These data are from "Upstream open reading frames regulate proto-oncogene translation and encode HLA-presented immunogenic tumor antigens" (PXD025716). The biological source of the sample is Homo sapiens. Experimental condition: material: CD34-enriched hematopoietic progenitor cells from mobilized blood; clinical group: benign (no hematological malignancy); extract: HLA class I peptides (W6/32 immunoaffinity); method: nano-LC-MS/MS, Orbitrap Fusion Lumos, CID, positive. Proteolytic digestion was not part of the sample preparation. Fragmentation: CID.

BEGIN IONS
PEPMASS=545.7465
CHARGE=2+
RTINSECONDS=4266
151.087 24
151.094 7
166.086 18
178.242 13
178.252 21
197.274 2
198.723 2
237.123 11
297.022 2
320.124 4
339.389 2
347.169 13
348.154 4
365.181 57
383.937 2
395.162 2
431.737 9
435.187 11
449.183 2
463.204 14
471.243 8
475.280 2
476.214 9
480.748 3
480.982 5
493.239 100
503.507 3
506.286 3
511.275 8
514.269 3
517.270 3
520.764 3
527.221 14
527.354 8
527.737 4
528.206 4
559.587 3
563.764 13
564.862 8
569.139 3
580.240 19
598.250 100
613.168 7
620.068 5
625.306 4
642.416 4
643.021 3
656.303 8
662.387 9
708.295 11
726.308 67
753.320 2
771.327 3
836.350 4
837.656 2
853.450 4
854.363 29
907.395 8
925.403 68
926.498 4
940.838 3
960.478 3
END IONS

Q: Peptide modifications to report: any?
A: Negative.

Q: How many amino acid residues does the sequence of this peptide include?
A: 9 residues.

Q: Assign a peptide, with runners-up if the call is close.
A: ATFDYQQAF (almost certain)

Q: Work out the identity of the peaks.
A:
166.086: y1
237.123: y2
365.181: y3
493.239: y4
656.303: y5
771.327: y6
435.187: b4
598.250: b5
726.308: b6
854.363: b7
925.403: b8
347.169: y3-H2O
348.154: y3-NH3
476.214: y4-NH3
753.320: y6-H2O
580.240: b5-H2O
708.295: b6-H2O
836.350: b7-H2O
907.395: b8-H2O

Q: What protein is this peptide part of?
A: RNA-binding protein 14 (RBM14, Q96PK6), residues 183 to 191.

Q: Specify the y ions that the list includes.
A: y1, y2, y3, y4, y5 and y6.

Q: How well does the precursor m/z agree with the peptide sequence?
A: Calculated m/z 545.7456 implies an error of +1.6 ppm.

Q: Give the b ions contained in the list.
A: b4, b5, b6, b7 and b8.